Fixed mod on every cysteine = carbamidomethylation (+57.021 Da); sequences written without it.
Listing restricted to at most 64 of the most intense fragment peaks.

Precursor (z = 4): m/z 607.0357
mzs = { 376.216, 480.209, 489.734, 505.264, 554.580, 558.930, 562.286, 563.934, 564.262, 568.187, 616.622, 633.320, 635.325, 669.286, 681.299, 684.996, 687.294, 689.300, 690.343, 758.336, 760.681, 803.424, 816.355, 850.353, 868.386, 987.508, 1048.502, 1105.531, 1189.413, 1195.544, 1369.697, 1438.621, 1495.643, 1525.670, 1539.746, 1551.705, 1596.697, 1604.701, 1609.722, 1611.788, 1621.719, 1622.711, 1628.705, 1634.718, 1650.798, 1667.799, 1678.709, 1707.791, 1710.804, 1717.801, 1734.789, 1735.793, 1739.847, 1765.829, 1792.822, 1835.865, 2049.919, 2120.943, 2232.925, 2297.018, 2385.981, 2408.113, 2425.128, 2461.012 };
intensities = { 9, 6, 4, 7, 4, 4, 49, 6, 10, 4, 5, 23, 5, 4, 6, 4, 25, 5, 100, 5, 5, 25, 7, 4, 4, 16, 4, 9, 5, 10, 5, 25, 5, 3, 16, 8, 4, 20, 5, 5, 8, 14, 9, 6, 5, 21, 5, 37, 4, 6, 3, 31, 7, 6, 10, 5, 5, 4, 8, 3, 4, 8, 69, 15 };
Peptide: KDEGEGAAGAGDHKDPSLGAGEAASK, 99%
Formula: C98H157N31O41
Theoretical neutral mass: 2424.1153 Da
Backbone bonds with an ion: 13 of 25
From protein: A-kinase anchor protein 12 (AKAP12, Q02952)
Organism: Homo sapiens
Precursor neutral mass: 2424.114 Da
Residues whose order the peaks leave open: D2-E3, G4-A7, G9-A10, G11-D15, P16-S17, A24-K26
Assigned peaks: {"y4": 376.22, "b15+++": 480.21, "y5": 505.26, "y6": 562.29, "y7": 633.32, "b7-H2O": 669.29, "y23+++": 685.00, "b7": 687.29, "y8": 690.34, "b8": 758.34, "y9": 803.42, "b18++": 868.39, "y11": 987.51, "b15": 1438.62, "y16": 1539.75, "b17-H2O": 1604.70, "b17": 1622.71, "y18-NH3": 1650.80, "y18": 1667.80, "a18": 1707.79, "b18-H2O": 1717.80, "b18": 1735.79, "b19": 1792.82, "b22": 2049.92, "b23": 2120.94, "y25": 2297.02, "prec": 2425.13}

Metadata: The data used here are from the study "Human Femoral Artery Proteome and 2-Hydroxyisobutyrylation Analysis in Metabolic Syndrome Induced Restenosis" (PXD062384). Organism(s): Homo sapiens. Tissue ground in liquid nitrogen, lysed in Triton X-100 buffer with protease inhibitors, acetone precipitated, trypsin digested, reduced and alkylated, desalted on Strata X SPE; Khib peptide enrichment for the modification analysis; timsTOF Pro LC-MS/MS. Digestion protease: trypsin. Data were collected on timsTOF Pro. Charge deconvolution was applied to those fragments whose charge was readable.